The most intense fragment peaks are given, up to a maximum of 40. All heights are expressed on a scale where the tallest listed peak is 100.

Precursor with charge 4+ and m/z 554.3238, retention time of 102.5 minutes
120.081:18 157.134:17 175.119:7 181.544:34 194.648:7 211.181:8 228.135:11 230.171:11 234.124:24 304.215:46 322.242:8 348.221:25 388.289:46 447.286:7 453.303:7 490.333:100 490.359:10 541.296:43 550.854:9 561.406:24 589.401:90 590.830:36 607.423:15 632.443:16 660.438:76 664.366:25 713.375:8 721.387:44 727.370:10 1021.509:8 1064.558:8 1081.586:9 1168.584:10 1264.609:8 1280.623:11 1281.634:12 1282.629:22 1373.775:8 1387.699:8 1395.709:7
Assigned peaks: 175.119 -> y_1 +R; 607.423 -> y_2 +K[TMTpro]; 304.215 -> y_2++; 1081.586 -> y_6; 541.296 -> y_6++; 590.830 -> y_7++ +V; 664.366 -> y_8++ +F; 721.387 -> y_9++ +N; 490.333 -> b_2 +K[TMTpro]G; 589.401 -> b_3 +V; 660.438 -> b_4 +A; 1064.558 -> y_6-NH3; 561.406 -> a_3; 632.443 -> a_4; 228.135 -> internal IN; 120.081 -> immonium F
Candidates:
  K[TMTpro]GVAINFVTEEDK[TMTpro]R, probability 99%
Molecular formula: C86[13C]14H166N22[15N]4O29
Monoisotopic mass: 2213.2665 Da
Error: -0.2 ppm
Bonds covered: 9 of 13
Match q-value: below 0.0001
Taxon: Mus musculus
Order not shown by the fragments: K1-G2, T9-D12

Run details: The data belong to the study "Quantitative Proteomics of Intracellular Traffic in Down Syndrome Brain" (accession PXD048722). Derived from Mus musculus. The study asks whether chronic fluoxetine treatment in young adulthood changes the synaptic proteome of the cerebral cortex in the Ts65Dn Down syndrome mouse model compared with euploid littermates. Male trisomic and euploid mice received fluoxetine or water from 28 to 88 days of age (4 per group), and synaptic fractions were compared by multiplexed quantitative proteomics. Sample details: strain: Ts65Dn x B6C3F1 offspring; material: cerebral cortex synaptic fraction; extract: Triton-insoluble synaptic fraction. Digestion was done with trypsin. Acquired on Orbitrap Fusion.